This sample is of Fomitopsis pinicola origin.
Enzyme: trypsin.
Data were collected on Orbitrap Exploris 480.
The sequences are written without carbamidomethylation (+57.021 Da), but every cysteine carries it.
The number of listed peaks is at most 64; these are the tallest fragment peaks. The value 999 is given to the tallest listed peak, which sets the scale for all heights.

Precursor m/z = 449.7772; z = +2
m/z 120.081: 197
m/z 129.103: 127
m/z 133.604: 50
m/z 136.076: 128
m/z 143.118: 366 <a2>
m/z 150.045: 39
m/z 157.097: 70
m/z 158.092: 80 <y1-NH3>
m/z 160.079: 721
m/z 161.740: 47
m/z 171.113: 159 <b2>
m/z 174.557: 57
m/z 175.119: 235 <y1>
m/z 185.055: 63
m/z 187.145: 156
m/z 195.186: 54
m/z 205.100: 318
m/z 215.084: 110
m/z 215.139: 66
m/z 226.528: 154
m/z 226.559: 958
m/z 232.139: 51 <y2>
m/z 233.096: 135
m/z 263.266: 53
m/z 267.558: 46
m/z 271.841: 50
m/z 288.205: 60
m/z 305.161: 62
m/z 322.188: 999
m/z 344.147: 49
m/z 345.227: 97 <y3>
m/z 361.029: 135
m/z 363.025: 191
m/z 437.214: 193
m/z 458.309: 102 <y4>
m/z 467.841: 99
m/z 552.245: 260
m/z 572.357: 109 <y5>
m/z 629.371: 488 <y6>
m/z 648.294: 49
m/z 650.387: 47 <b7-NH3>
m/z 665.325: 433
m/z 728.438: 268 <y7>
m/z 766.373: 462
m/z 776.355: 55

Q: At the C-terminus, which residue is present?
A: Arginine (R)

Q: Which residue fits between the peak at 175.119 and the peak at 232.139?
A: It works out to 57.020, which fits glycine (G) (residue mass 57.021).

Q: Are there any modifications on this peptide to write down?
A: The answer is no.

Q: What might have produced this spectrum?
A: GLVGNIIGR (99%)

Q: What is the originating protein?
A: Nucleoside diphosphate kinase (DAEQUDRAFT_731389, A0A165MB87, Daedalea quercina), residues 20 to 28; the same sequence is also encoded elsewhere (other genes: 1).